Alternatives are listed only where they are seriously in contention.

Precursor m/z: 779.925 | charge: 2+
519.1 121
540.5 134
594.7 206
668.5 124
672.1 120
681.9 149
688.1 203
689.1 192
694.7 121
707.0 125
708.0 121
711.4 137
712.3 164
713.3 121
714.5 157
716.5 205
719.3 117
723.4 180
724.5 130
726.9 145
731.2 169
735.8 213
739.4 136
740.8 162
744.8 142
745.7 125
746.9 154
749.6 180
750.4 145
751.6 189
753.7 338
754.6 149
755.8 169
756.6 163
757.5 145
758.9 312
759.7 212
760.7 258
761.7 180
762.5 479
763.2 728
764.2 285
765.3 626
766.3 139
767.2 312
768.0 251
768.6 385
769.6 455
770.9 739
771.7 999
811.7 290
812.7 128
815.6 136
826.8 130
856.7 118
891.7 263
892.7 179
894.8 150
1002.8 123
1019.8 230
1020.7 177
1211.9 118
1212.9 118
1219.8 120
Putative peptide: VVDILQTSQNLNSK (0.90)
Bonds covered: 5 of 13
Residues the ladder does not order: V1-L5, Q9-L11, N12-K14
Assignments: 540.5 is b5, 668.5 is b6, 751.6 is b7-H2O, 769.6 is b7, 770.9 is prec-H2O++, 856.7 is b8, 891.7 is y8, 892.7 is y8 iso1, 1019.8 is y9, 1020.7 is y9 iso1, 1211.9 is b11

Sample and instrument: Sample species: Selaginella moellendorffii. Sample conditions: run type: fraction series; material: green tissue; extract: native protein extract, size exclusion chromatography; fraction: SEC fraction 20. Peptides were produced with trypsin as the protease. MS/MS acquired on Orbitrap Fusion Lumos. Expect fragment mass errors of up to 0.5 m/z.